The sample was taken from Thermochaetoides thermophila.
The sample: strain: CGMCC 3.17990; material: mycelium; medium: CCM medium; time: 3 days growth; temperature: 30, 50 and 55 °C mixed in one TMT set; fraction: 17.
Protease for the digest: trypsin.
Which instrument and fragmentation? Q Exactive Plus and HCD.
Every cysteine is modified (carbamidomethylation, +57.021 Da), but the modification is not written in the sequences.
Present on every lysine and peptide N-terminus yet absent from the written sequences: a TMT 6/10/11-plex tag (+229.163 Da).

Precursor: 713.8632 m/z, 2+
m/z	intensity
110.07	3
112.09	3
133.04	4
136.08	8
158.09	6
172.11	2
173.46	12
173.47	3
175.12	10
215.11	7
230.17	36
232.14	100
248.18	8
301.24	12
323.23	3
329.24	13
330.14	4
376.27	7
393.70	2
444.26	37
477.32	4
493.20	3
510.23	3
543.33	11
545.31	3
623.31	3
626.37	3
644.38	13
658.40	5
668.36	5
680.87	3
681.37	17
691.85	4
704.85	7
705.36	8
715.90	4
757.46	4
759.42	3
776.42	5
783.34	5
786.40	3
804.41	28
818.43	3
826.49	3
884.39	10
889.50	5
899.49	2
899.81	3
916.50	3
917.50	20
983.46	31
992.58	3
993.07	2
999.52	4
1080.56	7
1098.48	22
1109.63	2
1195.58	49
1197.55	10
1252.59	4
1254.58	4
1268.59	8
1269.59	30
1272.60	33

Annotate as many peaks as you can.
y2 232.14 | b8 1195.58 | b2 444.26 | intact tag 230.17 | y8 983.46 | b5 804.41 | y9 1098.48 | b6 917.50 | b1 329.24 | b4 644.38 | a1 301.24 | b3 543.33 | y1 175.12 | y7 884.39 | prec-NH3^2+ 705.36 | imm(Y) 136.08 | b7 1080.56 | y2-NH3 215.11 | prec-H2O^2+ 704.85 | y1-NH3 158.09 | a5 776.42 | a6 889.50 | y6 783.34 | y3-NH3 330.14 | imm(C(cam)) 133.04 | b4-H2O 626.37 | imm(R-NH3) 112.09 | y4 510.23 | y4-NH3 493.20 | y5 623.31 | b5-H2O 786.40 | b6-H2O 899.49

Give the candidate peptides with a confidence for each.
#1 VDVTCIYDGR (almost certain, 99%)

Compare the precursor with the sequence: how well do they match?
Against the calculated m/z of 713.8635, the error is -0.5 ppm.

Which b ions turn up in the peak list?
b1, b2, b3, b4, b5, b6, b7 and b8.